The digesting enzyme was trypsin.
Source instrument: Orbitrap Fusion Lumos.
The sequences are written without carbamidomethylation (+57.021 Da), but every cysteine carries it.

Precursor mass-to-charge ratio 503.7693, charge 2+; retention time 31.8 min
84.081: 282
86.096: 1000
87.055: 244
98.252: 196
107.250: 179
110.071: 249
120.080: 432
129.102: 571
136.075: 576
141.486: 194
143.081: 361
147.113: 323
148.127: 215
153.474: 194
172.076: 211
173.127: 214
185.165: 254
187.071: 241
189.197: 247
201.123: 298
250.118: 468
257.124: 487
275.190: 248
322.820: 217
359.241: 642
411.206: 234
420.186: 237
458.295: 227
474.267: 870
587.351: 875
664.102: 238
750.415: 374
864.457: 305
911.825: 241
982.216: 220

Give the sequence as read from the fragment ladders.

Neutral mass 1005.524 Da (precursor m/z 503.7693, 2+).

y ions read from the C-terminal end; the starting point is water plus a proton (19.018):
y? 359.241: +340.223 = an open gap
y? 474.267: +115.026 = D
y? 587.351: +113.084 = L/I
y? 750.415: +163.064 = Y
y? 864.457: +114.042 = N
Beyond the last y ion, up to the whole peptide (MH+): 142.07 = maybe A + A

b series, N-terminal residue first, counted from a proton (1.007):
b2 143.081: +142.074 = maybe A + A
b3 257.124: +114.043 = N
b4 420.186: +163.062 = Y

Reading, N- to C-terminus: [gap 142.074]NYLD[gap 340.223] (unresolved stretches are given as masses). Any L could be I.

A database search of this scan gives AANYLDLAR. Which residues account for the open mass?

Gap 142.074 -> AA (142.074)
Gap 340.223 -> LAR (340.222)
Whole peptide: calculated 1005.524 Da, measured 1005.524.

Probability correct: 99%
Peak assignments:
86.096 imm L/I
587.351 y5
474.267 y4
359.241 y3
136.075 imm Y
257.124 b3
750.415 y6
143.081 b2
864.457 y7
87.055 imm N
420.186 b4